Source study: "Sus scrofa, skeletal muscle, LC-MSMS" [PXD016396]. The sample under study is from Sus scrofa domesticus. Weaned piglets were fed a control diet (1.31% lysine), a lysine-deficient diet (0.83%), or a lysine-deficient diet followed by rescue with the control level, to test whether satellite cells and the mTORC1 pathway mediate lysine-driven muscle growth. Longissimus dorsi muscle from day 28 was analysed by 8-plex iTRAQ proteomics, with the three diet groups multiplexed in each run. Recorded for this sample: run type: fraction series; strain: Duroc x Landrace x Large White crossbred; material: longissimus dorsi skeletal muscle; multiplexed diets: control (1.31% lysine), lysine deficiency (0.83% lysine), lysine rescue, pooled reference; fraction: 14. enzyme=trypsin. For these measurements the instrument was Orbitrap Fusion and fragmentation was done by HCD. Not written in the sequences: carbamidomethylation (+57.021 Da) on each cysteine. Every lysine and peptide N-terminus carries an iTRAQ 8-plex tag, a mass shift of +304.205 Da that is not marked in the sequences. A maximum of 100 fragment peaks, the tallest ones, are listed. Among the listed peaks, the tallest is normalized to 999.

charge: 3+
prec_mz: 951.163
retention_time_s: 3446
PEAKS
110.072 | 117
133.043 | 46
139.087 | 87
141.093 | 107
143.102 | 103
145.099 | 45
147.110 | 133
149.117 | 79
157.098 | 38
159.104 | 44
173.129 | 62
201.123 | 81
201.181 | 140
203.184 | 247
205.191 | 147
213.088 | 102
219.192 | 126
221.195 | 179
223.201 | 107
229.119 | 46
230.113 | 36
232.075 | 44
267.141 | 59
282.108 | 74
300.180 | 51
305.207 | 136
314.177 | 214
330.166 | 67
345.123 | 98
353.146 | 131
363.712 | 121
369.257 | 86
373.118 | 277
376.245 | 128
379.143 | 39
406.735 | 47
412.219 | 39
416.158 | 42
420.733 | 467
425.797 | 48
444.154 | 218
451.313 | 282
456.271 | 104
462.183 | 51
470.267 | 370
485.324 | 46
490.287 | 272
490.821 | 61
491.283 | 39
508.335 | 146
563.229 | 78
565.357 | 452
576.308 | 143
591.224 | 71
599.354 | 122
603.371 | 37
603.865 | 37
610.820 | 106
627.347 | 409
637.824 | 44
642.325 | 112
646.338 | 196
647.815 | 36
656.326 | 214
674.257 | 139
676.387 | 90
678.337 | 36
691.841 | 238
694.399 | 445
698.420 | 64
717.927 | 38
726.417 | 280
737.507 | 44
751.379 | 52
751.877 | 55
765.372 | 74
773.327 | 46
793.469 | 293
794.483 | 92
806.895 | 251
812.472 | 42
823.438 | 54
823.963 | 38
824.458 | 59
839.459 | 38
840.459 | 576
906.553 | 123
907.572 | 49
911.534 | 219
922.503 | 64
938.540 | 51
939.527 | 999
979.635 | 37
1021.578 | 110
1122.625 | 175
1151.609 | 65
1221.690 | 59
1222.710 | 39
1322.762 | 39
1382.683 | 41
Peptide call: ANHVNVPDCAFTVTDLVEGGK (confidence 99%)
Bonds covered: 19 of 20 | Measured neutral mass: 2850.467 Da
Fragment ions:
| m/z | ion |
|---|---|
| 939.527 | b6 |
| 840.459 | b5 |
| 420.733 | b5 2+ |
| 565.357 | y3 |
| 694.399 | y4 |
| 627.347 | b3 |
| 470.267 | b6 2+ |
| 793.469 | y5 |
| 451.313 | y1 |
| 726.417 | b4 |
| 373.118 | internal PDC |
| 490.287 | b2 |
| 806.895 | b12-H2O 2+ |
| 691.841 | b10 2+ |
| 911.534 | a6 |
| 444.154 | internal PDCA |
| 314.177 | b3 2+ |
| 656.326 | b9 2+ |
| 1122.625 | y8 |
| 508.335 | y2 |
| 576.308 | b8 2+ |
| 376.245 | b1 |
| 906.553 | y6 |
| 599.354 | a3 |
| 363.712 | b4 2+ |
| 110.072 | immonium H |
| 1021.578 | y7 |
| 213.088 | internal PD |
| 676.387 | y4-H2O |
| 201.123 | internal TV |
| 765.372 | b11 2+ |
| 591.224 | internal PDCAF |
| 330.166 | internal TDL |
| 1151.609 | b8 |
| 922.503 | b6-NH3 |
| 698.420 | a4 |
| 173.129 | internal TV-CO |
| 1221.690 | y9 |
| 823.438 | b5-NH3 |
| 133.043 | immonium C(cam) |
| 229.119 | internal DL |
| 232.075 | internal CA |
| 1382.683 | b10 |
| 379.143 | internal CAF |
| 412.219 | b5-NH3 2+ |
| 647.815 | b9-NH3 2+ |